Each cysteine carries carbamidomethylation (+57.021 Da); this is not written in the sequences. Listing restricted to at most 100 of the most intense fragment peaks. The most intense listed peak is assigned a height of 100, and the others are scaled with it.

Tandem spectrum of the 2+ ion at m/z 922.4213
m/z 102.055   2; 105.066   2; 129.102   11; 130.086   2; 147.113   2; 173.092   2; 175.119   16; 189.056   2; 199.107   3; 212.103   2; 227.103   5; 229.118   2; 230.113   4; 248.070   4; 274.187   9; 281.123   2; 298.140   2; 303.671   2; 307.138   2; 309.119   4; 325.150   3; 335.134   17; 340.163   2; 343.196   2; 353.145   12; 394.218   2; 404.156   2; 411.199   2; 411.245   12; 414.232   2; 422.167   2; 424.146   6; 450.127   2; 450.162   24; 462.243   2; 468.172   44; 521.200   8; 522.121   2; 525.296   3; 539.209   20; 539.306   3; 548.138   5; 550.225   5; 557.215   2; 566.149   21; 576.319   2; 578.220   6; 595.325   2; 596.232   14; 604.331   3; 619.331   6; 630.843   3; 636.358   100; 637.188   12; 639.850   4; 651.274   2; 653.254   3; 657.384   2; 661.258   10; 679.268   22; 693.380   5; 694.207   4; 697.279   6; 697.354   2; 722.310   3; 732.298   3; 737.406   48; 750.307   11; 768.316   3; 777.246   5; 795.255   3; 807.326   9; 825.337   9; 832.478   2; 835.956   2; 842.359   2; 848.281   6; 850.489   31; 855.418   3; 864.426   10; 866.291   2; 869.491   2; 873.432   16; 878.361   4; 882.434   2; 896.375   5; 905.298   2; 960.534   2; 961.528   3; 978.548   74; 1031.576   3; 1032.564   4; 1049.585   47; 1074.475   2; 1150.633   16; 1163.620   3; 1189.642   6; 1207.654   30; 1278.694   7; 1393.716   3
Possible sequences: no peptide assigned

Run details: Sampled organism(s): Homo sapiens. Sample conditions: material: cultured cells (cell line). The peptides were measured on Q Exactive HF.